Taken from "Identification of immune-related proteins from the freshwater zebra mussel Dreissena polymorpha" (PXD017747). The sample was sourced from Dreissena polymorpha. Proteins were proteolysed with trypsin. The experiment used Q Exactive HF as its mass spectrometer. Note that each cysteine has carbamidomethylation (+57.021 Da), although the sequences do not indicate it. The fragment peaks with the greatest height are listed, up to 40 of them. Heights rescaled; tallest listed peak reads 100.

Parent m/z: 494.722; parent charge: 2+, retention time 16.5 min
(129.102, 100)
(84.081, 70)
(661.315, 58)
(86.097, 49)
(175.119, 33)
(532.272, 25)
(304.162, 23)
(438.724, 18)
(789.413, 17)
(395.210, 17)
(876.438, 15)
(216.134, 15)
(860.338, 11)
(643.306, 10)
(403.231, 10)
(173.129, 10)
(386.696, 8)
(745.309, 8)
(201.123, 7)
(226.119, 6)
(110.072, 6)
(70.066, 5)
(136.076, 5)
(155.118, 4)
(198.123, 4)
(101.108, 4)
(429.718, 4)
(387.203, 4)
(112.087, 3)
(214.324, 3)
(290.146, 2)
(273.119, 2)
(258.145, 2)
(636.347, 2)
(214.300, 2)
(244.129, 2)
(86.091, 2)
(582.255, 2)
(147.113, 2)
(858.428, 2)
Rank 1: KDYYDER 0.99
Modifications: none
Molecular formula: C43H61N11O16
Monoisotopic mass: 987.4298 Da
Intensity explained: 32%
Bond coverage: 5 of 6
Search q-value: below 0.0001
Order not shown by the fragments: Y4-D5
Marked peaks: {"175.12": "y1 +R", "304.16": "y2 +E", "582.26": "y4 +YD", "745.31": "y5 +Y", "860.34": "y6 +D", "244.13": "b2 +KD", "226.12": "b2-H2O", "101.11": "a1", "216.13": "a2", "84.08": "imm(K-NH3)", "112.09": "imm(R-NH3)", "136.08": "imm(Y)"}